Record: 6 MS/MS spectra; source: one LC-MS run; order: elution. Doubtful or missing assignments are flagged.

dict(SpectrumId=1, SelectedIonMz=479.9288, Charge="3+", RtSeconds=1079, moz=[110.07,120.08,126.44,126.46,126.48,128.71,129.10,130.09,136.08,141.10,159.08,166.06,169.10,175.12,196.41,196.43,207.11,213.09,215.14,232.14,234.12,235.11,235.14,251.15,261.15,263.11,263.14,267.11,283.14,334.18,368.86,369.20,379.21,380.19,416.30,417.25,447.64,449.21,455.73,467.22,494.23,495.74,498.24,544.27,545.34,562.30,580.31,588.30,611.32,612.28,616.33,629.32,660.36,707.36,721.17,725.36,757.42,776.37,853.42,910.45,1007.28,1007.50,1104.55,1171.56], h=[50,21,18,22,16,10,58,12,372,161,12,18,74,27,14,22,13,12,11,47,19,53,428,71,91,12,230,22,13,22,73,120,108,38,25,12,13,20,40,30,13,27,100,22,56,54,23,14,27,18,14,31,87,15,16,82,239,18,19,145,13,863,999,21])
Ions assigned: 416.30 [y3]; 545.34 [y4]; 660.36 [y5]; 757.42 [y6]; 379.21 [y6++]; 251.15 [b2]; 380.19 [b3]; 467.22 [b4]; 580.31 [b5]; 129.10 [y1-H2O]; 130.09 [y1-NH3]; 449.21 [b4-H2O]; 562.30 [b5-H2O]; 110.07 [imm. H]
Best hit: LHESITPDEIRK 99%
Mods: none
Monoisotopic mass: 1436.7623 Da
Mass error: +1.5 ppm
Share of listed intensity explained: 16%
Order not shown by the fragments: L1-H2, I10-K12

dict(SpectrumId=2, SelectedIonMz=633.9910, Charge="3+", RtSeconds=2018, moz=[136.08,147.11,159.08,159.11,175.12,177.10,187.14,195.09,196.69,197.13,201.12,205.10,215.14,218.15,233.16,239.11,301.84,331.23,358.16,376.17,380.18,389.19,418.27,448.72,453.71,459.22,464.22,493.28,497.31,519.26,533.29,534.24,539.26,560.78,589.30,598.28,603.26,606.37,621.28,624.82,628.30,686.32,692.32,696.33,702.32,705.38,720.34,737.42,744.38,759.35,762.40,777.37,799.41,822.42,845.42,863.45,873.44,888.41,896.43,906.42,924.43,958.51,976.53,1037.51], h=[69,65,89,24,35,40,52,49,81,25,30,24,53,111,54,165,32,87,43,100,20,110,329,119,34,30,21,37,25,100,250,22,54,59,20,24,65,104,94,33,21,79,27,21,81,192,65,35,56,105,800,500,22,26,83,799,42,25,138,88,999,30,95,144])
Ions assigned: 147.11 [y1]; 218.15 [y2]; 331.23 [y3]; 418.27 [y4]; 533.29 [y5]; 705.38 [y7]; 762.40 [y8]; 863.45 [y9]; 976.53 [y10]; 239.11 [b2]; 376.17 [b3]; 534.24 [b5]; 621.28 [b6]; 720.34 [b7]; 777.37 [b8]; 389.19 [b8++]; 924.43 [b9]; 1037.51 [b10]; 519.26 [b10++]; 201.12 [y2-NH3]; 744.38 [y8-H2O]; 958.51 [y10-H2O]; 822.42 [y17-H2O++]; 358.16 [b3-H2O]; 603.26 [b6-H2O]; 759.35 [b8-H2O]; 380.18 [b8-H2O++]; 906.42 [b9-H2O]; 453.71 [b9-H2O++]; 560.78 [b11-H2O++]; 589.30 [b12-H2O++]; 896.43 [a9]; 159.08 [GT internal]; 177.10 [GF-CO internal]; 187.14 [LT-CO internal]; 195.09 [HG internal]; 197.13 [LT-H2O internal]; 205.10 [GF internal]; 215.14 [LT internal]
Best hit: THHGTSVGFLTGATN[+0.9840]SLAK 99%
Mods: deamidation on N15
Monoisotopic mass: 1898.9486 Da
Mass error: +1.3 ppm
Share of listed intensity explained: 84%
Order not shown by the fragments: T1-H2, G4-T5, A13-T14

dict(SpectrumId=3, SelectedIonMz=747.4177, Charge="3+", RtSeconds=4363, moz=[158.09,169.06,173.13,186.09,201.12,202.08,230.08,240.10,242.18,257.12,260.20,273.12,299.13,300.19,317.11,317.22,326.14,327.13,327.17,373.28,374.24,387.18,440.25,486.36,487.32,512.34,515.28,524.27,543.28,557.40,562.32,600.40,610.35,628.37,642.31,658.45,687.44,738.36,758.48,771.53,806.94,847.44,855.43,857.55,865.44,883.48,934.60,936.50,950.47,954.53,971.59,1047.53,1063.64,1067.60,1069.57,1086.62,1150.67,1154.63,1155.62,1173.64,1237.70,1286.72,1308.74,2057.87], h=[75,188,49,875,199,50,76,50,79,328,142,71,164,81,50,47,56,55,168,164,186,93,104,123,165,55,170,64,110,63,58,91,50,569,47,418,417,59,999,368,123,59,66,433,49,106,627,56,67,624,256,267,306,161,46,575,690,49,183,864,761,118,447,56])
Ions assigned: 260.20 [y2]; 317.22 [y3]; 374.24 [y4]; 487.32 [y5]; 600.40 [y6]; 687.44 [y7]; 758.48 [y8]; 857.55 [y9]; 971.59 [y10]; 1086.62 [y11]; 1173.64 [y12]; 1286.72 [y13]; 806.94 [y17++]; 242.18 [b2]; 628.37 [b6]; 883.48 [b9]; 954.53 [b10]; 1067.60 [b11]; 1154.63 [b12]; 300.19 [y3-NH3]; 1069.57 [y11-NH3]; 1155.62 [y12-H2O]; 610.35 [b6-H2O]; 936.50 [b10-H2O]; 173.13 [LS-CO internal]; 201.12 [LS internal]; 202.08 [N[+0.9840]N-CO internal]; 230.08 [N[+0.9840]N internal]; 317.11 [SN[+0.9840]N internal]; 327.17 [PTGA internal]; 387.18 [ETGV internal]; 440.25 [PTGAL internal]
Best hit: LKETGVPTGALSN[+0.9840]NVASLLGGIK 80%; or LKETGVPTGALSNN[+0.9840]VASLLGGIK 5%
Positional isomers that this scan does not fully resolve.

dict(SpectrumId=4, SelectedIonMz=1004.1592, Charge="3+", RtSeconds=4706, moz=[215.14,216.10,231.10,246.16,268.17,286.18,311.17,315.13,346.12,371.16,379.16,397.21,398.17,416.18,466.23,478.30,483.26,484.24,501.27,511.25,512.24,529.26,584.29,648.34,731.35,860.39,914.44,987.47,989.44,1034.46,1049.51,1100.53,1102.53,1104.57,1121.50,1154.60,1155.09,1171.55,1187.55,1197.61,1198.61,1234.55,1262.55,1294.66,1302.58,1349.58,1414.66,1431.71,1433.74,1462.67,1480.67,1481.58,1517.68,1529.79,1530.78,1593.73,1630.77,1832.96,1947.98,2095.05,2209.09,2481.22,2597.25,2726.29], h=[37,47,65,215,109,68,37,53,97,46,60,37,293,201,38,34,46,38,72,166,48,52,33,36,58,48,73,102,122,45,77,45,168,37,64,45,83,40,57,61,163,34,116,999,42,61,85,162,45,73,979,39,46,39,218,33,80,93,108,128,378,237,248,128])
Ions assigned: 246.16 [y2]; 987.47 [y9]; 1197.61 [y11]; 1294.66 [y12]; 1431.71 [y13]; 2481.22 [y23]; 286.18 [b3]; 268.17 [b3-H2O]; 397.21 [b4-H2O]; 512.24 [b5-H2O]; 346.12 [TED internal]
Best hit: ALTEDSSVNFDVSTLHPPLPEISEADAR 90%
Mods: none
Monoisotopic mass: 3009.4567 Da
Mass error: -0.3 ppm
Share of listed intensity explained: 28%
Order not shown by the fragments: A1-T3, E4-D5, S6-L15, P18-L19, P20-D26, A27-R28

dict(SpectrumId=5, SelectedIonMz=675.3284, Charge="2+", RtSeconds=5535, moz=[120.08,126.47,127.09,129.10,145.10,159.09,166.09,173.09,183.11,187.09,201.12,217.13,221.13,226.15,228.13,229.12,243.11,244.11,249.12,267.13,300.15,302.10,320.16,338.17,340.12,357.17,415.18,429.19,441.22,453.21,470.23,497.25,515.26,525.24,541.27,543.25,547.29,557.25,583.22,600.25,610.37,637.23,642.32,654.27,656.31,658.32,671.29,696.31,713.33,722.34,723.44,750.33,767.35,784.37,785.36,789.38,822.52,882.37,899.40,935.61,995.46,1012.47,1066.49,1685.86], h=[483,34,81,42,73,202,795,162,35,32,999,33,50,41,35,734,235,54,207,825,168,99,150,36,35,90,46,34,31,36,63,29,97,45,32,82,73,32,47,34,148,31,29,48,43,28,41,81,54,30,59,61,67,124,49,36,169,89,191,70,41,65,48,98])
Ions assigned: 166.09 [y1]; 267.13 [y2]; 338.17 [y3]; 229.12 [b2]; 300.15 [b3]; 357.17 [b4]; 543.25 [b5]; 785.36 [b7]; 899.40 [b8]; 1012.47 [b9]; 249.12 [y2-H2O]; 320.16 [y3-H2O]; 547.29 [y5-H2O]; 789.38 [y7-H2O]; 525.24 [b5-H2O]; 767.35 [b7-H2O]; 882.37 [b8-NH3]; 995.46 [b9-NH3]; 1066.49 [b10-NH3]; 201.12 [a2]; 515.26 [a5]; 145.10 [AT-CO internal]; 173.09 [AT internal]; 228.13 [NL internal]; 243.11 [NQ internal]; 244.11 [GW internal]; 429.19 [WNQ internal]; 470.23 [NQNL internal]; 120.08 [imm. F]; 159.09 [imm. W]
Best hit: DLAGWNQNLATF 99%
Mods: none
Monoisotopic mass: 1348.6412 Da
Mass error: +0.8 ppm
Share of listed intensity explained: 77%
Order not shown by the fragments: D1-L2, N6-Q7

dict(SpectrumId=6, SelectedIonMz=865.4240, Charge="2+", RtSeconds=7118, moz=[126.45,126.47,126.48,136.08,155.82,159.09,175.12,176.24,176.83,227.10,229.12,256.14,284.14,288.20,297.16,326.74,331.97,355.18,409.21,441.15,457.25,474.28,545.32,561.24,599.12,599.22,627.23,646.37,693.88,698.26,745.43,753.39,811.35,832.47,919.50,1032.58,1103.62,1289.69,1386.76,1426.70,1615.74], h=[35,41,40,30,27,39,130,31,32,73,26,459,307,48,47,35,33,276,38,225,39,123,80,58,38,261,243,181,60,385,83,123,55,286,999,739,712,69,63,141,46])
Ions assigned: 175.12 [y1]; 288.20 [y2]; 474.28 [y3]; 545.32 [y4]; 646.37 [y5]; 745.43 [y6]; 832.47 [y7]; 919.50 [y8]; 1032.58 [y9]; 1103.62 [y10]; 1289.69 [y11]; 1386.76 [y12]; 693.88 [y12++]; 441.15 [b4]; 627.23 [b5]; 698.26 [b6]; 811.35 [b7]; 457.25 [y3-NH3]; 227.10 [EP internal]; 256.14 [PW-CO internal]; 284.14 [PW internal]; 355.18 [PWA internal]; 159.09 [imm. W]
Best hit: C[+39.9949]AEPWALSSVTAWIR 70%; or something unlisted 30%

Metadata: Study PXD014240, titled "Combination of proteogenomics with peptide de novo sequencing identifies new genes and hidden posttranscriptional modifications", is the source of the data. The sample originates from Sordaria macrospora. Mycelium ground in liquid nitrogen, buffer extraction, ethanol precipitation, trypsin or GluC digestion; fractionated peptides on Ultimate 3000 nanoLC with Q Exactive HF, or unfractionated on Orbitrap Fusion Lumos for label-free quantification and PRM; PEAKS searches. Recorded for this sample: strain: R19027 (wild type); genotype: wild type; genome: PRJNA391581; material: mycelium; time: 7 days; medium: BMM liquid medium; method: trypsin digestion, pH 8. The digest was prepared with trypsin.